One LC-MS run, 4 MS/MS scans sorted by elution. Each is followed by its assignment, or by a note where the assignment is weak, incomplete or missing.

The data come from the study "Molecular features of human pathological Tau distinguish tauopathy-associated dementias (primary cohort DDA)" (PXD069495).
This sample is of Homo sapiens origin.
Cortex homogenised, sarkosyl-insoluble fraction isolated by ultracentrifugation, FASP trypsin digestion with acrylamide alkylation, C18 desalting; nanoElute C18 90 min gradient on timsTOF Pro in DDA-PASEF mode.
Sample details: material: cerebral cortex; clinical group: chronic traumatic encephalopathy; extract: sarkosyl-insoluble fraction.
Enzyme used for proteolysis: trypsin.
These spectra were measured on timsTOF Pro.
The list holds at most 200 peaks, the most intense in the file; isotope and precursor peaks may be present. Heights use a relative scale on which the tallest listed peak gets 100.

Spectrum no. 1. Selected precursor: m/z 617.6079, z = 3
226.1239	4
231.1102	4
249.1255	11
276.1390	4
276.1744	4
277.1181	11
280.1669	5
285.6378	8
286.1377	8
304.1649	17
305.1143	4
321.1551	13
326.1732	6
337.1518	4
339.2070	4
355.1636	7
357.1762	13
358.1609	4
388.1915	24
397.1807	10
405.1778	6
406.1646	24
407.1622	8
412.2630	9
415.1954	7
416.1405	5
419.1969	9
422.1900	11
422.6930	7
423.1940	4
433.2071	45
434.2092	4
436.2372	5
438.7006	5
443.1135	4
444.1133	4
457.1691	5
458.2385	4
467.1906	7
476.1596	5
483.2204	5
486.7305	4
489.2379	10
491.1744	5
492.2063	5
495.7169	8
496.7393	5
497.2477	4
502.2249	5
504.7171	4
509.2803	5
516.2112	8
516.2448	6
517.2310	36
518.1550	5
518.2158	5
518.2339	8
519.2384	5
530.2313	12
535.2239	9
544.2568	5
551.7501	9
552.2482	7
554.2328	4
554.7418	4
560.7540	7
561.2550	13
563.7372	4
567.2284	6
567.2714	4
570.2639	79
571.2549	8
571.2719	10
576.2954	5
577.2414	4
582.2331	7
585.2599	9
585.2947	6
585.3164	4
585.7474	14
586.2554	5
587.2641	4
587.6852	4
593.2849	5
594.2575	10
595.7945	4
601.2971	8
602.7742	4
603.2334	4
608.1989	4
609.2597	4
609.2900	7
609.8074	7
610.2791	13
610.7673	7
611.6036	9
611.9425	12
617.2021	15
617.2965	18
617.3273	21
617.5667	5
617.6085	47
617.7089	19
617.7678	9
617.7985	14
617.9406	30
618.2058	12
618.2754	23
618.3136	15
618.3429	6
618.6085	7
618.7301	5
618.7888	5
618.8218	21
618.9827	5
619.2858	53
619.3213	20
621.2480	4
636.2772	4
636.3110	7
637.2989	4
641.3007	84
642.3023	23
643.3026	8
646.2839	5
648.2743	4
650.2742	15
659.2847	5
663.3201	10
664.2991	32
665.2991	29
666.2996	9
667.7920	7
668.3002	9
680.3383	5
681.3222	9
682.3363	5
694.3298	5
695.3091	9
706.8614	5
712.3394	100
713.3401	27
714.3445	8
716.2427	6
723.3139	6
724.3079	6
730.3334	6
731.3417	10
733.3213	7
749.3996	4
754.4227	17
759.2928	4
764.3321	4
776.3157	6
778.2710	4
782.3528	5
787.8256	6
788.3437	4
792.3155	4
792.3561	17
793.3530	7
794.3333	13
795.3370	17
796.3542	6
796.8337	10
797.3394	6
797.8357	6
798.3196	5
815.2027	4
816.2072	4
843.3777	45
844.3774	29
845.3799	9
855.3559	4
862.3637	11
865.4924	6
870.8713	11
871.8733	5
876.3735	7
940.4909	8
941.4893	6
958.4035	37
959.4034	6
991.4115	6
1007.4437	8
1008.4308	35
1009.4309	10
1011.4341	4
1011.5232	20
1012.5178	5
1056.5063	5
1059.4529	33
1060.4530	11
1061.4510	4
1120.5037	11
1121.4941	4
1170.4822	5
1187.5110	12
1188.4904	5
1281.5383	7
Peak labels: -
Assignment: no confident match

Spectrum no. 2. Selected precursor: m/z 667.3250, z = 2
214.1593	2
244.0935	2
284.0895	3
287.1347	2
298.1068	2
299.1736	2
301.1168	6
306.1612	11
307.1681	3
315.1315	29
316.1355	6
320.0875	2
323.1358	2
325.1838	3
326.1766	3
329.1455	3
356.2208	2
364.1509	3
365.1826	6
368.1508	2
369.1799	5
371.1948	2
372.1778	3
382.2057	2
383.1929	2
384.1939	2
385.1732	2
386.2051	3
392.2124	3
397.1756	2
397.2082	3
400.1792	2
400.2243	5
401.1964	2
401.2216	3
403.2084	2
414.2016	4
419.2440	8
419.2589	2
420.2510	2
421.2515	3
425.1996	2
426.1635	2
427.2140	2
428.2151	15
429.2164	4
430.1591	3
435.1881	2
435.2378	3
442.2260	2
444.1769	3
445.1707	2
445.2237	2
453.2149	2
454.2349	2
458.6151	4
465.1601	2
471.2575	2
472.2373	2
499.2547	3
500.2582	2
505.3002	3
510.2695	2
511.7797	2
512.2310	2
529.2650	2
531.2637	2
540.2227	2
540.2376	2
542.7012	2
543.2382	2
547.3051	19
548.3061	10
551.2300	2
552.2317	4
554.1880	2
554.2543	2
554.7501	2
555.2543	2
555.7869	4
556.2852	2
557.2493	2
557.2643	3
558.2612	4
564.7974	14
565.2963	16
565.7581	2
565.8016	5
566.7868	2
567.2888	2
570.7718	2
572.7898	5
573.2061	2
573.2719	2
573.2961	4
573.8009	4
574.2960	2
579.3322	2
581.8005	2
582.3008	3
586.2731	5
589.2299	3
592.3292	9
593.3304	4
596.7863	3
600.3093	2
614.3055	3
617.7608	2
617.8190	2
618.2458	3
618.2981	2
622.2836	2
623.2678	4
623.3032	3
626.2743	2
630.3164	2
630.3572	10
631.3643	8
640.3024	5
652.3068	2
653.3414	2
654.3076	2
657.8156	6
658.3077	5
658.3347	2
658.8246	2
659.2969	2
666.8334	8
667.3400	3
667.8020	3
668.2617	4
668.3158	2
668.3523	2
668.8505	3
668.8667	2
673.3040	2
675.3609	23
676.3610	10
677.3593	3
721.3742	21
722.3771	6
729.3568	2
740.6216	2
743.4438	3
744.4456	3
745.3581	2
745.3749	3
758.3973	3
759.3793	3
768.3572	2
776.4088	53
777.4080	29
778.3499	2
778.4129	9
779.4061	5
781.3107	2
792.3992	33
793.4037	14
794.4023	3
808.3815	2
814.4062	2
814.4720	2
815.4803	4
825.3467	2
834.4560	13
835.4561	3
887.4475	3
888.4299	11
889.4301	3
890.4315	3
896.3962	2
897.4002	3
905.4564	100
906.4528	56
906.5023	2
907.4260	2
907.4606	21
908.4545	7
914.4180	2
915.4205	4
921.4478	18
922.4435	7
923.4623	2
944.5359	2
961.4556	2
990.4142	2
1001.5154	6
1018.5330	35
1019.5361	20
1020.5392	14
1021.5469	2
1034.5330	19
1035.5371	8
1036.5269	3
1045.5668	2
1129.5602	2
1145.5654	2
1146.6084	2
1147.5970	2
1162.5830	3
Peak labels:
- y_2 +MR, 306.1612
- y_3 +L, 419.2440
- y_4 +Q, 547.3051
- y_5 +Q, 675.3609
- y_6 +T, 776.4088
- y_7 +E, 905.4564
- y_8 +I, 1018.5330
- y_9 +Q, 1146.6084
- b_3 +ADQ, 315.1315
- b_4 +I, 428.2151
- b_5 +E, 557.2493
- b_6 +T, 658.3077
- b_8 +QQ, 914.4180
- y_5-NH3, 658.3347
- y_6-H2O, 758.3973
- y_6-NH3, 759.3793
- y_7-H2O, 887.4475
- y_7-NH3, 888.4299
- y_8-NH3, 1001.5154
- y_9-NH3, 1129.5602
- y_9-H2O^2+, 564.7974
- y_9-NH3^2+, 565.2963
- b_3-NH3, 298.1068
- b_5-NH3, 540.2376
- b_6-H2O, 640.3024
- b_7-H2O, 768.3572
- b_8-H2O, 896.3962
- b_8-NH3, 897.4002
- a_3, 287.1347
- a_5, 529.2650
- p-H2O^2+, 657.8156
- p^2+, 666.8334
- int DQ, 244.0935
- int QIE, 371.1948
- int TQQL, 471.2575
- int QIET, 472.2373
- b_3 isotope, 316.1355
- y_3 isotope, 420.2510
- b_4 isotope, 429.2164
- y_4 isotope, 548.3061
- y_9-NH3^2+ isotope, 565.8016
- p^2+ isotope, 667.3400
- y_5 isotope, 676.3610
- y_5 2nd isotope, 677.3593
- y_6 isotope, 777.4080
- y_6 2nd isotope, 778.4129
- y_7-NH3 isotope, 889.4301
- y_7-NH3 2nd isotope, 890.4315
- y_7 isotope, 906.4528
- y_7 2nd isotope, 907.4606
- b_8 isotope, 915.4205
- y_8 isotope, 1019.5361
- y_8 2nd isotope, 1020.5392
- y_8 3rd isotope, 1021.5469
Assignment: ADQIETQQLMR selected as M+1 (highly likely, 90%)
Modified residues: none
Theoretical neutral mass: 1331.6503 Da

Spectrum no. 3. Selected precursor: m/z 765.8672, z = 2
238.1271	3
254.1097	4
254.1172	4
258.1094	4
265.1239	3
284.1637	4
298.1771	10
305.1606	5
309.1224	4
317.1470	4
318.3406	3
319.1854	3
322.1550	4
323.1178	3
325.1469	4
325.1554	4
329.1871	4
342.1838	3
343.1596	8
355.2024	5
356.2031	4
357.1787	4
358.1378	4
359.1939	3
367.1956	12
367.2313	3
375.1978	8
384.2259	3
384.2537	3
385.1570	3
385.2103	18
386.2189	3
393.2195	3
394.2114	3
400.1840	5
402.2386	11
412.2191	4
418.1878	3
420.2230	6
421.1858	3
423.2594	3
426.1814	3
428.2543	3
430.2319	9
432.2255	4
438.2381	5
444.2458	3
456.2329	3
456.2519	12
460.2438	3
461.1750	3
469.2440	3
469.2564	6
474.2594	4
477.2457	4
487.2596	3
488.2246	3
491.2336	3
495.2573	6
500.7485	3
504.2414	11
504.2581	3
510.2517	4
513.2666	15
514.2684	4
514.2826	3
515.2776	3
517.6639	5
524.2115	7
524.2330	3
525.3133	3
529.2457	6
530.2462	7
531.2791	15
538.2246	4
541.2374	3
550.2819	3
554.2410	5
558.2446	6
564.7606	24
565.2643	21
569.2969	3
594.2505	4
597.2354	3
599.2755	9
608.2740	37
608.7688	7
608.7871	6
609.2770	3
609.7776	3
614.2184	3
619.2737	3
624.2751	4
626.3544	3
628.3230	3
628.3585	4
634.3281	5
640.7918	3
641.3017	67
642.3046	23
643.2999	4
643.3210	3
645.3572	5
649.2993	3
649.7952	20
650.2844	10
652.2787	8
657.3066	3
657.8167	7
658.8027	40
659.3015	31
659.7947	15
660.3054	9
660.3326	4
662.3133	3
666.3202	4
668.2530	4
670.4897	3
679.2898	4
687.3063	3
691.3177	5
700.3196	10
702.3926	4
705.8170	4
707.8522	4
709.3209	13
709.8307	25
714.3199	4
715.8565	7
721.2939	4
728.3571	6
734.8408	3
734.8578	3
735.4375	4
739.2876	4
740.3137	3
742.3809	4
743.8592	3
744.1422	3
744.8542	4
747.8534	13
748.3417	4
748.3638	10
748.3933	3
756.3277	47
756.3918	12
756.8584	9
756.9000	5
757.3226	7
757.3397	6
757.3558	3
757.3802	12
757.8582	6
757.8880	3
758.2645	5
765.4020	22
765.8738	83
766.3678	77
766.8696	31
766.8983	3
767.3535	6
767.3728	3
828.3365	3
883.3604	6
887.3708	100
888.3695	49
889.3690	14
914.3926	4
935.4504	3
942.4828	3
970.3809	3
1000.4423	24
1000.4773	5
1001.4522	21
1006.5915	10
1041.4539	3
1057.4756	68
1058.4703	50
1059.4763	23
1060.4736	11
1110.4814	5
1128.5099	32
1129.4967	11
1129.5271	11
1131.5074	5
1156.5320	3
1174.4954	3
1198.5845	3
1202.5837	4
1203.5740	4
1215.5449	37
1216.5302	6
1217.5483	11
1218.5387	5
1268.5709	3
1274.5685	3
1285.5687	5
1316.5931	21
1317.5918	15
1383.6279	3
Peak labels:
- y_3 +EAR, 375.1978
- y_4 +E, 504.2414
- y_5 +H, 641.3017
- y_6 +D, 756.3277
- y_7 +M, 887.3708
- y_8 +I, 1000.4423
- y_9 +G, 1057.4756
- y_9^2+, 529.2457
- y_10 +A, 1128.5099
- y_10^2+, 564.7606
- y_11 +S, 1215.5449
- y_11^2+, 608.2740
- y_12 +T, 1316.5931
- y_12^2+, 658.8027
- y_13^2+ +T, 709.3209
- b_5, 474.2594
- b_6 +G, 531.2791
- b_11, 1156.5320
- b_12 +E, 1285.5687
- b_12^2+, 643.2999
- y_5-NH3, 624.2751
- y_11-H2O^2+, 599.2755
- y_12-H2O^2+, 649.7952
- y_12-NH3^2+, 650.2844
- y_13-H2O^2+, 700.3196
- b_3-H2O, 298.1771
- b_4-H2O, 385.2103
- b_5-H2O, 456.2519
- b_6-H2O, 513.2666
- b_7-H2O, 626.3544
- b_8-H2O, 757.3802
- p-H2O^2+, 756.8584
- int TSAG, 317.1470
- b_6-H2O isotope, 514.2684
- y_10^2+ isotope, 565.2643
- y_5 isotope, 642.3046
- y_12^2+ isotope, 659.3015
- y_7 isotope, 888.3695
- y_7 2nd isotope, 889.3690
- y_8 isotope, 1001.4522
- y_9 isotope, 1058.4703
- y_9 2nd isotope, 1059.4763
- y_9 3rd isotope, 1060.4736
- y_12 isotope, 1317.5918
Assignment: LTTSAGIMDHEEAR (almost certain, 99%)
Modified residues: none
Theoretical neutral mass: 1529.7144 Da
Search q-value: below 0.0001

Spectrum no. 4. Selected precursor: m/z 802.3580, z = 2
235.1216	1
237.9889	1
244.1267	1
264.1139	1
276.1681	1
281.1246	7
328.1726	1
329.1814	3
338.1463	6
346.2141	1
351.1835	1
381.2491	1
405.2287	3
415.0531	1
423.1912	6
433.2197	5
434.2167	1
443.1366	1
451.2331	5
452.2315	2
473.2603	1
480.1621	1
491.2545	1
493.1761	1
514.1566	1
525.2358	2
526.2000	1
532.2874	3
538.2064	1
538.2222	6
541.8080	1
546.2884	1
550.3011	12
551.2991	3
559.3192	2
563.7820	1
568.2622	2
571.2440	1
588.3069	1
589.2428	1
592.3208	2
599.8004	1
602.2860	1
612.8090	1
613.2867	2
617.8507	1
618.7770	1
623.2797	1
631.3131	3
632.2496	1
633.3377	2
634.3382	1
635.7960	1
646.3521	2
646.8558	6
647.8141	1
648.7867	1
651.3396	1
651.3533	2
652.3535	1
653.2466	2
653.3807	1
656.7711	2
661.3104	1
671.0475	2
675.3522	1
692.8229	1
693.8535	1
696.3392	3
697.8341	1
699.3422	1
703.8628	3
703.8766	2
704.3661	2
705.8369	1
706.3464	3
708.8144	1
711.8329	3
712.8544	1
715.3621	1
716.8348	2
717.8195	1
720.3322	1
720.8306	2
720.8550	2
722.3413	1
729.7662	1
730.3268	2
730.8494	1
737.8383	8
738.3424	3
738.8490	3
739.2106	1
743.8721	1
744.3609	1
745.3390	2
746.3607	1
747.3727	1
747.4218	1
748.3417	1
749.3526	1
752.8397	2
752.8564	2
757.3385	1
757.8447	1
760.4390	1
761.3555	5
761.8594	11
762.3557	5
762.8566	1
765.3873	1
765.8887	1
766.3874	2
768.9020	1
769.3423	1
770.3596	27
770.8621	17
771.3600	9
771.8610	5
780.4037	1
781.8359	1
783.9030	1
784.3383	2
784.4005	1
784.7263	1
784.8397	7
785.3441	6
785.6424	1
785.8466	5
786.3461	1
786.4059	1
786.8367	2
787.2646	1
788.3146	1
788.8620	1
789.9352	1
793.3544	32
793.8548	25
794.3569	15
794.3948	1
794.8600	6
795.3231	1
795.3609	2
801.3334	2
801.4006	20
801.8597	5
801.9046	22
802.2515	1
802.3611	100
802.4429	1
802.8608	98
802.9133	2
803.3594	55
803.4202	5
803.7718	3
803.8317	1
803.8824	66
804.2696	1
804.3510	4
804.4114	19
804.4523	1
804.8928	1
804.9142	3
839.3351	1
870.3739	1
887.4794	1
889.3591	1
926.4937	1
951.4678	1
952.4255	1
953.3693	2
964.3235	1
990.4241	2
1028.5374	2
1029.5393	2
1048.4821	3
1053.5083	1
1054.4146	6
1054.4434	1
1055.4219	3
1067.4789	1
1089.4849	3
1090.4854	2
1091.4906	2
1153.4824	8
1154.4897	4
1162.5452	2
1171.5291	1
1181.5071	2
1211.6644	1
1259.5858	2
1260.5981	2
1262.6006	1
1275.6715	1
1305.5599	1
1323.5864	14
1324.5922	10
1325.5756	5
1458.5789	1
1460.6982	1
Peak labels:
- y_3 +M[Oxidation]EK, 423.1912
- y_4 +D, 538.2222
- y_5 +D, 653.2466
- y_6 +W, 839.3351
- y_7 +N, 953.3693
- y_8 +T, 1054.4146
- y_12^2+, 737.8383
- b_5, 550.3011
- b_6 +T, 651.3396
- b_7 +N, 765.3873
- b_8 +W, 951.4678
- b_10 +DD, 1181.5071
- y_8-CH4SO, 990.4241
- y_12-CH4SO^2+, 705.8369
- b_5-H2O, 532.2874
- b_6-H2O, 633.3377
- b_7-H2O, 747.3727
- b_9-H2O, 1048.4821
- b_9-NH3^2+, 525.2358
- p-CH4SO^2+, 770.3596
- p-H2O^2+, 793.3544
- p^2+, 802.3611
- int ITN, 329.1814
- b_5 isotope, 551.2991
- b_6-H2O isotope, 634.3382
- y_12^2+ isotope, 738.3424
- y_12^2+ 2nd isotope, 738.8490
- p-CH4SO^2+ isotope, 770.8621
- p-CH4SO^2+ 2nd isotope, 771.3600
- p-CH4SO^2+ 3rd isotope, 771.8610
- p-H2O^2+ isotope, 793.8548
- p-H2O^2+ 2nd isotope, 794.3569
- p-H2O^2+ 3rd isotope, 794.8600
- p^2+ isotope, 802.8608
- p^2+ 2nd isotope, 803.3594
- y_8 isotope, 1055.4219
Assignment: EHGIITNWDDM[Oxidation]EK (almost certain, 99%)
Modified residues: oxidation on M11
Theoretical neutral mass: 1602.6984 Da
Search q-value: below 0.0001